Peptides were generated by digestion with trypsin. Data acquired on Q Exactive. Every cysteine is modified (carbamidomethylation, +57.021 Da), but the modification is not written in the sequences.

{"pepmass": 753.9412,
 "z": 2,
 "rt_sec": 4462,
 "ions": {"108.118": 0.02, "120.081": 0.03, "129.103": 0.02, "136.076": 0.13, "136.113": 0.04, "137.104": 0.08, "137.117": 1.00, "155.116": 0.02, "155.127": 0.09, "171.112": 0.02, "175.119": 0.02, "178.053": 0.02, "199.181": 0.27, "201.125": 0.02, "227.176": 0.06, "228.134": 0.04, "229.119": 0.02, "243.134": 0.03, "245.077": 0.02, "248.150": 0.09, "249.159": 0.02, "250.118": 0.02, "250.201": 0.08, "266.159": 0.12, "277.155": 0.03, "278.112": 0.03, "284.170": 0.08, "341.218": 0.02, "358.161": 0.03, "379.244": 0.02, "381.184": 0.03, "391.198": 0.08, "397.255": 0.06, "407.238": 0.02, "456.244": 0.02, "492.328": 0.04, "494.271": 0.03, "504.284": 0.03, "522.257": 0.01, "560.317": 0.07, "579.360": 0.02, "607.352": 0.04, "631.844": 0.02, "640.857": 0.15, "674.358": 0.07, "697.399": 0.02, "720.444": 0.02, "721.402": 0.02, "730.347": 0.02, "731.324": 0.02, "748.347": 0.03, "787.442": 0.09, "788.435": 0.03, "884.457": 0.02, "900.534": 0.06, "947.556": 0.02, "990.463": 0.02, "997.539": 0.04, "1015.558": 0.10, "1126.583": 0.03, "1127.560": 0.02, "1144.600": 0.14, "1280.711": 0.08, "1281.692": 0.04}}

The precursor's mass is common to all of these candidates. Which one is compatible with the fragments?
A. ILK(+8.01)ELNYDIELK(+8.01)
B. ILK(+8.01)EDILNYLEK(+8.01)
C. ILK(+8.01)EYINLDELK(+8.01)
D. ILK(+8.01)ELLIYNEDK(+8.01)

Option B: ILK(+8.01)EDILNYLEK(+8.01).

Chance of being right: 99%
Peak annotations: 155.127: y(1) | 284.170: y(2) | 397.255: y(3) | 560.317: y(4) | 674.358: y(5) | 787.442: y(6) | 900.534: y(7) | 1015.558: y(8) | 1144.600: y(9) | 1280.711: y(10) | 640.857: y(10) 2+ | 697.399: y(11) 2+ | 227.176: b(2) | 492.328: b(4) | 607.352: b(5) | 720.444: b(6) | 947.556: b(8) | 137.117: y(1)-H2O | 266.159: y(2)-H2O | 379.244: y(3)-H2O | 997.539: y(8)-H2O | 1126.583: y(9)-H2O | 1127.560: y(9)-NH3 | 631.844: y(10)-H2O 2+ | 199.181: a(2) | 579.360: a(5) | 201.125: int DI-CO | 228.134: int LN | 229.119: int DI | 243.134: int LE | 245.077: int ED | 249.159: int YL-CO | 250.118: int NY-CO | 250.201: int LK(+8.01) | 277.155: int YL | 278.112: int NY | 341.218: int ILN | 358.161: int EDI | 381.184: int K(+8.01)ED | 391.198: int LNY | 456.244: int DILN | 494.271: int LK(+8.01)ED | 504.284: int ILNY | 136.076: Y immonium